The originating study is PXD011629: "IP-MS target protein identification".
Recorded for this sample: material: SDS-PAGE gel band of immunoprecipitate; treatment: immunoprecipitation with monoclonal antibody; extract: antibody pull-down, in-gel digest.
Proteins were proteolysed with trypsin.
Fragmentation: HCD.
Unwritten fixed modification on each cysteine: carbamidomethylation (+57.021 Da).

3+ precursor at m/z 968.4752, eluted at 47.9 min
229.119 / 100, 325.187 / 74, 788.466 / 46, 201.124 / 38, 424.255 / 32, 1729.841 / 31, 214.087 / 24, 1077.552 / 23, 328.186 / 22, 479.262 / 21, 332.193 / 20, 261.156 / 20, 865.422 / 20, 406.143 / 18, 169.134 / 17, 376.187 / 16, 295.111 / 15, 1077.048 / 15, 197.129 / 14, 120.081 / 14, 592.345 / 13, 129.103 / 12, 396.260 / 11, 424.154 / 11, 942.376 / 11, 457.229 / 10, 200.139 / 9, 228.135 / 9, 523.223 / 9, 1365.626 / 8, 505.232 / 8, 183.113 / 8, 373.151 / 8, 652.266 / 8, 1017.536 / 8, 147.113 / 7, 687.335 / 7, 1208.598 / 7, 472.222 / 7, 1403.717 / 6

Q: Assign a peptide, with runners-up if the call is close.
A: VEVEFM[+15.9949]PVQVPNDEEKNDPVLFANK (prob. 99%)

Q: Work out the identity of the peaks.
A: b2 = 229.119, int PVQ = 325.187, y7 = 788.466, a2 = 201.124, int PVQV = 424.255, y15 = 1729.841, y19^2 M+1 = 1077.552, b3 = 328.186, y4 = 479.262, y3 = 332.193, y2 = 261.156, y15^2 = 865.422, int EFM[+15.9949]-H2O = 406.143, int PV-CO = 169.134, int VEF = 376.187, int FM[+15.9949] = 295.111, y19^2 = 1077.048, int PV = 197.129, immonium F = 120.081, y5 = 592.345, y1-H2O = 129.103, int EFM[+15.9949] = 424.154, b4 = 457.229, int VQ-CO = 200.139, int VQ = 228.135, int VEFM[+15.9949] = 523.223, int EVEF = 505.232, y9 = 1017.536, y1 = 147.113, b6-CH4SO = 687.335, int M[+15.9949]PVQ = 472.222, y12 = 1403.717

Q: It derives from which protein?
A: Lysophosphatidylcholine acyltransferase 2 (LPCAT2, Q7L5N7, Homo sapiens), residues 281 to 305.

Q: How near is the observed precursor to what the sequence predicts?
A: The error is -0.7 ppm relative to the theoretical m/z of 968.4759.

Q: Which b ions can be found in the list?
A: b2, b3 and b4.

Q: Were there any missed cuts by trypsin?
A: 1 (after K16).